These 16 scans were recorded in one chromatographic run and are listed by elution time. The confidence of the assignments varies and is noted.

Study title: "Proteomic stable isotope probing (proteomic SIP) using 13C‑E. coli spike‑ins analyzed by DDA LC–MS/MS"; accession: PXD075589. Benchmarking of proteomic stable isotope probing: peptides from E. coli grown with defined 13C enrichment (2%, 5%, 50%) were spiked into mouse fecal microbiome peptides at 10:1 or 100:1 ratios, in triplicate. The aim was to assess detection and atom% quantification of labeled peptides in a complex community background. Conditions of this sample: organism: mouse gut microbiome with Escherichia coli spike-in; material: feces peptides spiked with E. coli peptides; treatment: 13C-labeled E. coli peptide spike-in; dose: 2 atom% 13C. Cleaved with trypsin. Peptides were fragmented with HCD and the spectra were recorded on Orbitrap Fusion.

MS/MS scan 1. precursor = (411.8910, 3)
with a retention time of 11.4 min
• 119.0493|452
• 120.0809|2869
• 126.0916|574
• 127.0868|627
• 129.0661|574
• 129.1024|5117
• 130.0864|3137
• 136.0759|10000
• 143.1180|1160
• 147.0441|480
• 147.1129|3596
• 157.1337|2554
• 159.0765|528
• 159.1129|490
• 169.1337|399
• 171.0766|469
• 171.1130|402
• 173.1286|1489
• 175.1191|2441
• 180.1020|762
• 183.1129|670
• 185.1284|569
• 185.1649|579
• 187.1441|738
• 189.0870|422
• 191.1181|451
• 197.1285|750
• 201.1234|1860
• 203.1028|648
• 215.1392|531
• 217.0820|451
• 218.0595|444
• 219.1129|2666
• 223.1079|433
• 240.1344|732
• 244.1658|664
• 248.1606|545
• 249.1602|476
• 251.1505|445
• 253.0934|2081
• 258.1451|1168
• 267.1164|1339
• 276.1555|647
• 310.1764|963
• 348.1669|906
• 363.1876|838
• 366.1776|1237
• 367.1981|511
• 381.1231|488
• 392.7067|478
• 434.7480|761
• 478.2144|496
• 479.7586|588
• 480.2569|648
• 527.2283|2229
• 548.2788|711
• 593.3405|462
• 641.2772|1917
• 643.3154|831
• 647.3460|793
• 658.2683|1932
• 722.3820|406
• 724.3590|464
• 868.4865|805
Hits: none found

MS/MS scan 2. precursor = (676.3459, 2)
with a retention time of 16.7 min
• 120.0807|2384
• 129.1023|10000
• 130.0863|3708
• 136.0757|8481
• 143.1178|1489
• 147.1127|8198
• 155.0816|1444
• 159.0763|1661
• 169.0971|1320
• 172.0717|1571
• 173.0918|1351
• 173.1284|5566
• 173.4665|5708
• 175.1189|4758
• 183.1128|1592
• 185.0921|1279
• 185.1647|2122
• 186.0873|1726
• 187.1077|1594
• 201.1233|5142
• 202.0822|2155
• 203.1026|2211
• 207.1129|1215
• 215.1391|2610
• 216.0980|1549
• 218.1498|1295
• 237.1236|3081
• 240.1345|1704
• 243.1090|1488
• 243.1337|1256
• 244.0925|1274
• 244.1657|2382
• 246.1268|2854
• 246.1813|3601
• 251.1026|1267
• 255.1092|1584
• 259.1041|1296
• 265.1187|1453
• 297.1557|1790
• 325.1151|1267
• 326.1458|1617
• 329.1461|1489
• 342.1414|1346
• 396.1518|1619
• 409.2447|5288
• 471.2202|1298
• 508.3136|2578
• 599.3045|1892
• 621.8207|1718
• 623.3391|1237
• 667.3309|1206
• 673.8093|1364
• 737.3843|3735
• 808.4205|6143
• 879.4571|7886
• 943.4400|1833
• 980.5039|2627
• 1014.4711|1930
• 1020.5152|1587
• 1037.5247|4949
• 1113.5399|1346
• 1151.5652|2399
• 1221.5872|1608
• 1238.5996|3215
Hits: no reliable match

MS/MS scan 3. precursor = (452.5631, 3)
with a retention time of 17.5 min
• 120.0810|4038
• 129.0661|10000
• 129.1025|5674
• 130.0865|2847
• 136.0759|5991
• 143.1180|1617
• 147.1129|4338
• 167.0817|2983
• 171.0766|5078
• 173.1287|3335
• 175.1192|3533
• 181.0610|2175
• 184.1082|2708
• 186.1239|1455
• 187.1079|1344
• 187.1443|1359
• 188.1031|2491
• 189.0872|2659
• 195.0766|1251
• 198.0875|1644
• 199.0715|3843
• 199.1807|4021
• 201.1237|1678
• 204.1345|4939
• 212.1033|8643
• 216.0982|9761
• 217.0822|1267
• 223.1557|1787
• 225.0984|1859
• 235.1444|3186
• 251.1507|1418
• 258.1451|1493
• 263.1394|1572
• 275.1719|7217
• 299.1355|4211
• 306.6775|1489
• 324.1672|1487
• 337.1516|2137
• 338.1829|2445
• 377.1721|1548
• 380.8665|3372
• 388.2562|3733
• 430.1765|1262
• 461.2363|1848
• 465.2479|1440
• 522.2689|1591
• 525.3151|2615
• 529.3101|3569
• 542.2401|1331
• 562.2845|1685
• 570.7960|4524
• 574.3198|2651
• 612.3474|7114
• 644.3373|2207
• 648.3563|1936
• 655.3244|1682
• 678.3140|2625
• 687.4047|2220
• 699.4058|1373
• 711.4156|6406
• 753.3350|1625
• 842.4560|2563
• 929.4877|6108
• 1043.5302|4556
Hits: unassigned

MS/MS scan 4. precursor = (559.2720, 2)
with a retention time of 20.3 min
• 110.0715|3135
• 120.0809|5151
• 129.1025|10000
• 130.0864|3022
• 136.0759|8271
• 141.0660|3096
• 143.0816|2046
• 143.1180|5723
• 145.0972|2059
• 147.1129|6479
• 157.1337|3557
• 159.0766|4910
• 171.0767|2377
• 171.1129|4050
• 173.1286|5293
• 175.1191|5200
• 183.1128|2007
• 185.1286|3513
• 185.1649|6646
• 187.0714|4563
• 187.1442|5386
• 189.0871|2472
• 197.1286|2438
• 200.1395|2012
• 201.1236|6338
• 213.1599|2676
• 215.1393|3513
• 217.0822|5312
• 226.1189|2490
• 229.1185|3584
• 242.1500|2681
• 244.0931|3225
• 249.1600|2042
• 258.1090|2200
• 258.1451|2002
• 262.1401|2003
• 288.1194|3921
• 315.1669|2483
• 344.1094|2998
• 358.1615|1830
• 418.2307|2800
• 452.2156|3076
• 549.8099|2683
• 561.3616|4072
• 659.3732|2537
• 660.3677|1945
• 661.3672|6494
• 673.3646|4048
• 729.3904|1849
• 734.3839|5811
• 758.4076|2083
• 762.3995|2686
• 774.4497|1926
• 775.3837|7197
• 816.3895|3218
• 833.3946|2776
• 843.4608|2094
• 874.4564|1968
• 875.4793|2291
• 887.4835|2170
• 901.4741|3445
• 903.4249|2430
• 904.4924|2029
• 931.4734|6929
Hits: unassigned

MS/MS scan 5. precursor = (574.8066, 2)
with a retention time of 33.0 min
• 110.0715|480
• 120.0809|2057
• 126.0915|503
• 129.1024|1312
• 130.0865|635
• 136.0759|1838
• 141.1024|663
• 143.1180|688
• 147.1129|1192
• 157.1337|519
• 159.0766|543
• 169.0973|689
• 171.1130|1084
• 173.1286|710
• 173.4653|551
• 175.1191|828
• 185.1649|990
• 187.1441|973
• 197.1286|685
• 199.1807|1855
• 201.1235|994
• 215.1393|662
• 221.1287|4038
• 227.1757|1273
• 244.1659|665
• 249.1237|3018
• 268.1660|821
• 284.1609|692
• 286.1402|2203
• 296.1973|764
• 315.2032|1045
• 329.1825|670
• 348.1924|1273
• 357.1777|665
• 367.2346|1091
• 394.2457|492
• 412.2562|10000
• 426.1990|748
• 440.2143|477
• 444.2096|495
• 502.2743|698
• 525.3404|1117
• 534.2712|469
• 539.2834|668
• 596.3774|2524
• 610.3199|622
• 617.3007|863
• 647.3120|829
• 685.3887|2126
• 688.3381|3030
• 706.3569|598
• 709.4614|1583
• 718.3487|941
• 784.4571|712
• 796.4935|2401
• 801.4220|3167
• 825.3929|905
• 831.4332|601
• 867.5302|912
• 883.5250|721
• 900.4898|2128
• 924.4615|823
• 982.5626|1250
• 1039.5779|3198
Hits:
1. TFVIADNVGGR, probability 95%
Fragment assignments:
175.1191: y1 +R
502.2743: y5
617.3007: y6 +D
688.3381: y7 +A
801.4220: y8 +I
900.4898: y9 +V
249.1237: b2 +TF
348.1924: b3 +V
221.1287: a2
120.0809: imm. F

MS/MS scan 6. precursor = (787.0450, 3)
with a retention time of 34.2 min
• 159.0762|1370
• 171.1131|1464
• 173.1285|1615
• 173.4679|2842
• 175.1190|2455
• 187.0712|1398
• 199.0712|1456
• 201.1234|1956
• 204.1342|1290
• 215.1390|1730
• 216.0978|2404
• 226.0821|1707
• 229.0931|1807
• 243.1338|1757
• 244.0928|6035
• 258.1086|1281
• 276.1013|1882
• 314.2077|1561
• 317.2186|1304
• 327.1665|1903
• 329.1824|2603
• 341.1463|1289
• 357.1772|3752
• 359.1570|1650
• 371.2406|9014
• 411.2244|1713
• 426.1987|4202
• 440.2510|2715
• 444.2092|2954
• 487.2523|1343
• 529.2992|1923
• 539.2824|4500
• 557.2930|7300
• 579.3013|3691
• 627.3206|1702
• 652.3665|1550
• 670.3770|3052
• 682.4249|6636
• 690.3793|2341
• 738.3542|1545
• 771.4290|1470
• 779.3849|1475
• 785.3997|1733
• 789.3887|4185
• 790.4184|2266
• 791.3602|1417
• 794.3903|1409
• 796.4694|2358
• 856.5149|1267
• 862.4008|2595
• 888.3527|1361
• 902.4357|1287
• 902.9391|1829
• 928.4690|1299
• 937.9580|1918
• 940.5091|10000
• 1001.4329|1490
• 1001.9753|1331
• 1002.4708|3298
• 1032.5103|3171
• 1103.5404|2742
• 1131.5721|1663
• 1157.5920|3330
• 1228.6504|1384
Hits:
1. DAGIEASQIGYVNAHGTSTPAGDK, probability 60%
Fragment assignments:
487.2523: y5
794.3903: y16 2+
1001.9753: y20 2+
187.0712: b2 +DA
244.0928: b3 +G
357.1772: b4 +I
226.0821: b3-H2O
159.0762: a2
216.0978: a3
329.1824: a4

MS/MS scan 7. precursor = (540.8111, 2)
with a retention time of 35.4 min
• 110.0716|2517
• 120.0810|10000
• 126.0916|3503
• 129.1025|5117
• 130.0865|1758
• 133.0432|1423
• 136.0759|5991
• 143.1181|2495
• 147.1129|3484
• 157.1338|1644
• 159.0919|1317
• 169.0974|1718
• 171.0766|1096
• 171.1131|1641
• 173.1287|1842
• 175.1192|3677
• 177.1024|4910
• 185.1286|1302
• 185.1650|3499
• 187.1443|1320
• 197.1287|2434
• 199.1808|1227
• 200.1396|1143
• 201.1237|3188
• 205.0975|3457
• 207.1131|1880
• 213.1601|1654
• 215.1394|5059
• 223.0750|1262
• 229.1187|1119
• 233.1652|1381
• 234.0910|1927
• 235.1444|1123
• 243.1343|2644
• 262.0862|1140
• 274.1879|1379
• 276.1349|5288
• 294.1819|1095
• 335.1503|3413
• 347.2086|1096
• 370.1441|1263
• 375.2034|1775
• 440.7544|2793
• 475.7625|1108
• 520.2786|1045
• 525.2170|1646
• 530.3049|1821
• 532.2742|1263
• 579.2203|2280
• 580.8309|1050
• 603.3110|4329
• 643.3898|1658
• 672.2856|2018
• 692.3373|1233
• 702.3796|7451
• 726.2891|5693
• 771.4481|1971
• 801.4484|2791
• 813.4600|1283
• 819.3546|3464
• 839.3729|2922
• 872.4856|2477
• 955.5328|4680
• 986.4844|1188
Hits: no peptide assigned

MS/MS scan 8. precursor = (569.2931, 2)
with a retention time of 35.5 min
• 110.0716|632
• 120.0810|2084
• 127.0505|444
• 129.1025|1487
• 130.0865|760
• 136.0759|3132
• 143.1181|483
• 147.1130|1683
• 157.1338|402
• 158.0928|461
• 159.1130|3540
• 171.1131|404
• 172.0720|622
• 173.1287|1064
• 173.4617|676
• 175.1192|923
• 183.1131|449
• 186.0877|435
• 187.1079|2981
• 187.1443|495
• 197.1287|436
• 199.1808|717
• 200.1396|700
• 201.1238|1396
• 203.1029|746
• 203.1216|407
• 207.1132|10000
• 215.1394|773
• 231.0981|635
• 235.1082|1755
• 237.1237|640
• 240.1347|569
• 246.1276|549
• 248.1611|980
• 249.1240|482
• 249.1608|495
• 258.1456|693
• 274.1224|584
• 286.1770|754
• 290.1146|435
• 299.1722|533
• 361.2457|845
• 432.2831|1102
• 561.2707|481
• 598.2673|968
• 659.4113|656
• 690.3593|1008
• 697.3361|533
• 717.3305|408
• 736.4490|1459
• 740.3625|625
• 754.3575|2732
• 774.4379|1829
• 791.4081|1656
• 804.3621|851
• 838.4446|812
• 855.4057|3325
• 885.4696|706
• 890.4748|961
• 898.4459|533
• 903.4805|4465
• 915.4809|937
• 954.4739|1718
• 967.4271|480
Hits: unknown

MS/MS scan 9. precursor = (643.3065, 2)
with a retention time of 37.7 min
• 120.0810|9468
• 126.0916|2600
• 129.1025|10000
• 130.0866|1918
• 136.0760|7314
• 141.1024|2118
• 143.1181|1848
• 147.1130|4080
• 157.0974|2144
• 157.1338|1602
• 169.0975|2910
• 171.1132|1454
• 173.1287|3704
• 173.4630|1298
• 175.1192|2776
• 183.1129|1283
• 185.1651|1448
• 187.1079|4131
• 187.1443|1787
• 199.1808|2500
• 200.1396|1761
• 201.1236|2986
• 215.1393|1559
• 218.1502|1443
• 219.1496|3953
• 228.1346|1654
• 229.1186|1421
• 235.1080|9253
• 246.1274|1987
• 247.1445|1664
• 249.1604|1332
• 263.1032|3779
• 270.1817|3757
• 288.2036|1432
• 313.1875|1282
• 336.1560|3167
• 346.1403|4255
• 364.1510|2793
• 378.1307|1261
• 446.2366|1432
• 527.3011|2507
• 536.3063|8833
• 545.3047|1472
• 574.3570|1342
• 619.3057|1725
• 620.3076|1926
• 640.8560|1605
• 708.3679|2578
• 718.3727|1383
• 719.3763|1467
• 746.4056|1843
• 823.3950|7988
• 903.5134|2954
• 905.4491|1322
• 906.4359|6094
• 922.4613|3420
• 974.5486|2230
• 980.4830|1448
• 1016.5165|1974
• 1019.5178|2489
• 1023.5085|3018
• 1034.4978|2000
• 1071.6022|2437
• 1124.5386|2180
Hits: unknown

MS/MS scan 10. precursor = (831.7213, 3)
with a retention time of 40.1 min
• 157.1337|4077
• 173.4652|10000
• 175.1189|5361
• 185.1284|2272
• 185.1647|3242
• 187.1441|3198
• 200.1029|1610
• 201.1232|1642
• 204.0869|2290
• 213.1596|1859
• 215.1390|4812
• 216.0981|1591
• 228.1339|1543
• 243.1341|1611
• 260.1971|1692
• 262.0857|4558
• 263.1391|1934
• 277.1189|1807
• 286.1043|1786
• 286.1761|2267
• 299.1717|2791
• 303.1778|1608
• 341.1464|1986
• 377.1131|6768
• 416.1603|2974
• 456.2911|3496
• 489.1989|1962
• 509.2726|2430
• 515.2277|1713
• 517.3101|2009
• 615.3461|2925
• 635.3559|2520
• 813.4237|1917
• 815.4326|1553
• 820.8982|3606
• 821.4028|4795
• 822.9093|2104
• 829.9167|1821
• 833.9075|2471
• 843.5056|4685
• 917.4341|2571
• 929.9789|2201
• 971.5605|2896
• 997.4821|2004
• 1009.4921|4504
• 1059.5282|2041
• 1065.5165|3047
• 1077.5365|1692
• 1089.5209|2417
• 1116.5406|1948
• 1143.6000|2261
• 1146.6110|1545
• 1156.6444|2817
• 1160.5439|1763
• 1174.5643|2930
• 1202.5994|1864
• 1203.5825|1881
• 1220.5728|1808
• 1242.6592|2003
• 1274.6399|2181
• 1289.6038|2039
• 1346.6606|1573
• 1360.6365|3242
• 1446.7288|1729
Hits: unassigned

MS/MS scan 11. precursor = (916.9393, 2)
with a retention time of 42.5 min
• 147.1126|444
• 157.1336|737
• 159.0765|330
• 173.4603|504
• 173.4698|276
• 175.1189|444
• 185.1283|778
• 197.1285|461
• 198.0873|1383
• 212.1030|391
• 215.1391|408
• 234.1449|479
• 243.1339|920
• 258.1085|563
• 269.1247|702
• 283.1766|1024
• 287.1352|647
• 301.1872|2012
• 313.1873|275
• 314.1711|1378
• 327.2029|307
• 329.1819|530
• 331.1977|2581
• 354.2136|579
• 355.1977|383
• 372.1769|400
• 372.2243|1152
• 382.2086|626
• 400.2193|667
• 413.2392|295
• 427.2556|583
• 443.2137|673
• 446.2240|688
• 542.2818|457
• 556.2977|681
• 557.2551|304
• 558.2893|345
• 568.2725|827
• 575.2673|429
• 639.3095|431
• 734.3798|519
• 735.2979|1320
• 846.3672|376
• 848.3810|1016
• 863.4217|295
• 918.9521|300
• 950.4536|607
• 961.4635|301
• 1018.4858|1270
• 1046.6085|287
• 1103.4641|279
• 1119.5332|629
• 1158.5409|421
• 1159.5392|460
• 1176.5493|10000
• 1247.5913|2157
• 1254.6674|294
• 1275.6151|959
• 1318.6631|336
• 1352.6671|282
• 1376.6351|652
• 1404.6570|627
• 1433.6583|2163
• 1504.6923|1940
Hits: no reliable match

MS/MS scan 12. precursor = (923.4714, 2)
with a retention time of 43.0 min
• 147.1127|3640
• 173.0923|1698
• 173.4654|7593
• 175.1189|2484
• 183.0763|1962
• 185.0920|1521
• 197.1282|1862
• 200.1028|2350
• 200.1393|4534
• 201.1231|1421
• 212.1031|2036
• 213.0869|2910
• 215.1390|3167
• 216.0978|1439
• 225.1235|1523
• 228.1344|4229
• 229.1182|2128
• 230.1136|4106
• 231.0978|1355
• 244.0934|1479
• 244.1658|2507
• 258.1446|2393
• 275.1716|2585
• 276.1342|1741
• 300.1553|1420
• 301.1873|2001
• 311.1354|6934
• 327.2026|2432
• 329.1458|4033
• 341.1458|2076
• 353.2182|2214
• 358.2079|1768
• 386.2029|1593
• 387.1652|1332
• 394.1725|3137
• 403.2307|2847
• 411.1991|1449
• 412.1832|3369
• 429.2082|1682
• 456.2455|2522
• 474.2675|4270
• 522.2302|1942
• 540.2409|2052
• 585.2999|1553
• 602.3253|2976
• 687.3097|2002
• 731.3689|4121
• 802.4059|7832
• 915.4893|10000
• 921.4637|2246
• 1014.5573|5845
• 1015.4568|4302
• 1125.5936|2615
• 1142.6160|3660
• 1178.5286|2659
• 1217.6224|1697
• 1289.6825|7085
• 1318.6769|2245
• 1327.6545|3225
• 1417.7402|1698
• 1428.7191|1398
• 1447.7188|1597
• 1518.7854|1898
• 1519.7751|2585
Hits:
1. EIGVETGGSNVQFAVNPK, probability 80%
Fragment assignments:
147.1127: y1 +K
244.1658: y2 +P
358.2079: y3 +N
1217.6224: y12
1318.6769: y13 +T
1447.7188: y14 +E
802.4059: y16 2+ +GV
300.1553: b3 +EIG
225.1235: b2-H2O
215.1390: a2

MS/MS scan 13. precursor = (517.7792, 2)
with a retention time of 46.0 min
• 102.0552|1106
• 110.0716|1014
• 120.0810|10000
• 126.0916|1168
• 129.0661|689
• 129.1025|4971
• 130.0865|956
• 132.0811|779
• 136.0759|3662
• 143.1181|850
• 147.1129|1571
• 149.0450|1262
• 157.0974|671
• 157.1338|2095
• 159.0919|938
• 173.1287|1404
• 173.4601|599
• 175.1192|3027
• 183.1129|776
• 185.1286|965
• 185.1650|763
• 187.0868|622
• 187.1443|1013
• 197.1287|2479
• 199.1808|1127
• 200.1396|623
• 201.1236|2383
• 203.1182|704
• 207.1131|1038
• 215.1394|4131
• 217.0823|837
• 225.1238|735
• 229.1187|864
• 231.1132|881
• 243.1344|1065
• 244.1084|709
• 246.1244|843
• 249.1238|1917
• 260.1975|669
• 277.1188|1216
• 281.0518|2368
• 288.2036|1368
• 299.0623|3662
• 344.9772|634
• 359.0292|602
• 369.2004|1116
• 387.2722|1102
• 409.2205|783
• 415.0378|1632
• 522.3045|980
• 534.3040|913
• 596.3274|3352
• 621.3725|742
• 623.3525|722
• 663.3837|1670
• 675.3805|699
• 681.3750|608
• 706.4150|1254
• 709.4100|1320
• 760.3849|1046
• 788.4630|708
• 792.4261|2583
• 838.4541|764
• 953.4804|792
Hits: unidentified

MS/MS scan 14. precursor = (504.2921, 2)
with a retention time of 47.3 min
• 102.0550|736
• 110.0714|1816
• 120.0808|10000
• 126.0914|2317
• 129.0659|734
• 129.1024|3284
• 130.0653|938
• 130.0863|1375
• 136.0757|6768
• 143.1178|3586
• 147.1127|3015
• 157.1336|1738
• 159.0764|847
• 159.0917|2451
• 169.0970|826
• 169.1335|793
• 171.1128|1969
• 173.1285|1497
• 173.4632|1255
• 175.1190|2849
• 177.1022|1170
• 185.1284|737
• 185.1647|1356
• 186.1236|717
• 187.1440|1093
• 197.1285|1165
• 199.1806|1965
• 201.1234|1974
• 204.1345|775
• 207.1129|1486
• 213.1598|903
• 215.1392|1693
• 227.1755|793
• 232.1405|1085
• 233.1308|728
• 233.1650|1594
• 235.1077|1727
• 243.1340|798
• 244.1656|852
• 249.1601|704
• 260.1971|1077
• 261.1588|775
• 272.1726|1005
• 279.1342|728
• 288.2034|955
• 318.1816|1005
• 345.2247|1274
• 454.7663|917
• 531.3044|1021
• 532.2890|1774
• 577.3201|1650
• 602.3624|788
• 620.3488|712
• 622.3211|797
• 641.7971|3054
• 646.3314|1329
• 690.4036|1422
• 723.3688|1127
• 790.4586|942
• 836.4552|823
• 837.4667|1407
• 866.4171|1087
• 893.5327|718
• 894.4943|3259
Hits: none found

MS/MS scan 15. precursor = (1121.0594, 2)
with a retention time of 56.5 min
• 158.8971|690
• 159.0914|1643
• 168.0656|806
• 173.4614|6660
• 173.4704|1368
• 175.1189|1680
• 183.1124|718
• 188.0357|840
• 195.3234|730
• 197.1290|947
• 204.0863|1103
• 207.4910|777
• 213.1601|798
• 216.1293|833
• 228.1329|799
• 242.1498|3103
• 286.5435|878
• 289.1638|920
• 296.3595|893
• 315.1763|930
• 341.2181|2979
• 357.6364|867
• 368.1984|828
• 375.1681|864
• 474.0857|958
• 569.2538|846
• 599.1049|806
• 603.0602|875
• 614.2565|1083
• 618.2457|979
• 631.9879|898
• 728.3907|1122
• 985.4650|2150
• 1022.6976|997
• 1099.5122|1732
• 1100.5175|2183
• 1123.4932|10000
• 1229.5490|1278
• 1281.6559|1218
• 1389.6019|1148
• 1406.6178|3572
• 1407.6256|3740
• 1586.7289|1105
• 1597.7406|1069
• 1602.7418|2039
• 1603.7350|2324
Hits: unknown

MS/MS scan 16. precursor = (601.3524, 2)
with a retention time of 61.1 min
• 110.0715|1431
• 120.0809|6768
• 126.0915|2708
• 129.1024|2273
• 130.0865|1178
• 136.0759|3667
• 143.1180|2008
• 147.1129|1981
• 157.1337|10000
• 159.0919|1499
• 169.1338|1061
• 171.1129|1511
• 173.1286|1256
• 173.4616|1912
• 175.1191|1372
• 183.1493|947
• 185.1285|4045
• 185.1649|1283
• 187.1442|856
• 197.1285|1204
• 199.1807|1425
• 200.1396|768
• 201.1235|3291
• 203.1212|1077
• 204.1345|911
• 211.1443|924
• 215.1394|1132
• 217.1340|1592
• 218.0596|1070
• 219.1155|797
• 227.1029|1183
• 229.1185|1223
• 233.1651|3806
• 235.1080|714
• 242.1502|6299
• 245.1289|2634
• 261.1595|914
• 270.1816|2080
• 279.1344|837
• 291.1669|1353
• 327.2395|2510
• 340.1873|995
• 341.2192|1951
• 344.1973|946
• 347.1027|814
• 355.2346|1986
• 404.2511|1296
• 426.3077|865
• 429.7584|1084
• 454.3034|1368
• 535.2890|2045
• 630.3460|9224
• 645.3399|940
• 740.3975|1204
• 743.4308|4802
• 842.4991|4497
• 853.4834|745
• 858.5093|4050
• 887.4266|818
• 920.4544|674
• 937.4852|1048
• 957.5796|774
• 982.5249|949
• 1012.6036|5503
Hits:
1. KNTPILMVSAK, probability 55%
Fragment assignments:
147.1129: y1 +K
404.2511: y4 +VSA
535.2890: y5 +M
858.5093: y8 +PIL
429.7584: y8 2+
344.1973: b3 +KNT
129.1024: y1-H2O
130.0865: y1-NH3
200.1396: y2-H2O
201.1235: y2-NH3